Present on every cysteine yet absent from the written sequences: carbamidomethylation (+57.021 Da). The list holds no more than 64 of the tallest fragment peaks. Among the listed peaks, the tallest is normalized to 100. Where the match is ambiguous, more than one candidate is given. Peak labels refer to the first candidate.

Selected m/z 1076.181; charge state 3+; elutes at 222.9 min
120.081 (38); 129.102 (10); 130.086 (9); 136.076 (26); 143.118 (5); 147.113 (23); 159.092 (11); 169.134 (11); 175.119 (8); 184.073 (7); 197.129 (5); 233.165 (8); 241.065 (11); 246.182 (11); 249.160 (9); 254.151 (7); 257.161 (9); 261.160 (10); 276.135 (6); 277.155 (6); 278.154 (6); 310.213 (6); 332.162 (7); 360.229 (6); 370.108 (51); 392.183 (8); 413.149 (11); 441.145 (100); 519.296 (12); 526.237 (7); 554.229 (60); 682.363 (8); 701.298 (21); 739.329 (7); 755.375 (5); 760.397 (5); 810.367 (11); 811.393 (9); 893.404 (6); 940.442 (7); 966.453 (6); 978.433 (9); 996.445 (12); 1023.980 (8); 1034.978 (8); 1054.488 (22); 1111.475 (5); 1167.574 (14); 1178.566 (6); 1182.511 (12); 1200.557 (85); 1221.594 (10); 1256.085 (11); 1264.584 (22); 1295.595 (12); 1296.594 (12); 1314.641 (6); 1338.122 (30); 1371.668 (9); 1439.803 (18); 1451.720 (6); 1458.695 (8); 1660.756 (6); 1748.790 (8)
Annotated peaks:
- imm. F, 120.081
- y1-H2O, 129.102
- y1-NH3, 130.086
- imm. Y, 136.076
- y1, 147.113
- imm. W, 159.092
- internal FL-CO, 233.165
- y2, 246.182
- a2, 249.160
- internal FL, 261.160
- b2, 277.155
- b3, 392.183
- y4, 519.296
- y5, 682.363
- b6, 739.329
- b7, 810.367
- y7, 940.442
- y17++, 966.453
- b8-H2O, 978.433
- b8, 996.445
- y8, 1054.488
- b9, 1111.475
- y9, 1167.574
- b10, 1182.511
- y21-NH3++, 1200.557
- b11, 1295.595
- b11 iso1, 1296.594
- y10, 1314.641
- y11, 1371.668
- y12, 1458.695
- y14, 1660.756
Possible sequences:
- IYDFEAAWDAILASSDSGFLNEEYCIVK (0.99)
Formula: C147H212N32O48S | Monoisotopic mass: 3225.4852 Da | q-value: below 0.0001 | From protein: Fibroin light chain (Q7JYG3) | Location: 166-193 | Protein's organism: Bombyx mori

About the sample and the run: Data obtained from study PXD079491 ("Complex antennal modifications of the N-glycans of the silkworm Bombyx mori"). Derived from Bombyx mori. Sample details: extract: HILIC glycopeptide enrichment, trypsin in-solution digest. Proteolysis was carried out with trypsin. The fragmentation method was HCD, and the measurements were made on Q Exactive HF.